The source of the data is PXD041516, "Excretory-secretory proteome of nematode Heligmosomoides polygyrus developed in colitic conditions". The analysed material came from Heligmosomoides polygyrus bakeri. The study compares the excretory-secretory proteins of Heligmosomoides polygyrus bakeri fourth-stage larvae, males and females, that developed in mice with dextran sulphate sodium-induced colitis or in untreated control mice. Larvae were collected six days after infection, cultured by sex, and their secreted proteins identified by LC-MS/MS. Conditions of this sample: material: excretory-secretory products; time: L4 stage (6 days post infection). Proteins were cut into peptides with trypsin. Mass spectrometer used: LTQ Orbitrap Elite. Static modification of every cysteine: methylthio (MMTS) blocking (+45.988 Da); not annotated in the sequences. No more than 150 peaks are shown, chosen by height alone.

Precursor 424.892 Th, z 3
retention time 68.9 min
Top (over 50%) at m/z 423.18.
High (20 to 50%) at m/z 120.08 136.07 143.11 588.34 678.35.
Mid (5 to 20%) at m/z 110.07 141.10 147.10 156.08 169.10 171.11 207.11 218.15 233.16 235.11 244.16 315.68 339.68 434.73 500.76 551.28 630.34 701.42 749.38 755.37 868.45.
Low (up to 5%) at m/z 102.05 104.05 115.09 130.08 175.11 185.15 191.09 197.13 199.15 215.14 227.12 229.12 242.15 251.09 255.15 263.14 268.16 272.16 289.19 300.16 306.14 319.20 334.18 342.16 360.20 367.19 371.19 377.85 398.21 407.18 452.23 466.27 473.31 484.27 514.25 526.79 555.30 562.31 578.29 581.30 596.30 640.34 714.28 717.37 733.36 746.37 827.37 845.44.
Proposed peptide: YAAVLDELHNK
Confidence: 85%
Not ruled out: other 15%
PTMs: none
Calculated monoisotopic mass: 1271.6510 Da
Share of listed intensity explained: 18%
Protein: EGF-like domain-containing protein (HPBE_LOCUS12017, A0A183FUV5)
Location: 229-239
Taxon: Heligmosomoides polygyrus
Measured neutral mass: 1271.654 Da
Specificity: one end was not made by the enzyme
Peak annotations: 398.21 is y3, 640.34 is y5, 755.37 is y6, 868.45 is y7, 434.73 is y7²⁺, 484.27 is y8²⁺, 555.30 is y10²⁺, 235.11 is b2, 306.14 is b3, 207.11 is a2, 102.05 is Imm-E, 110.07 is Imm-H, 136.07 is Imm-Y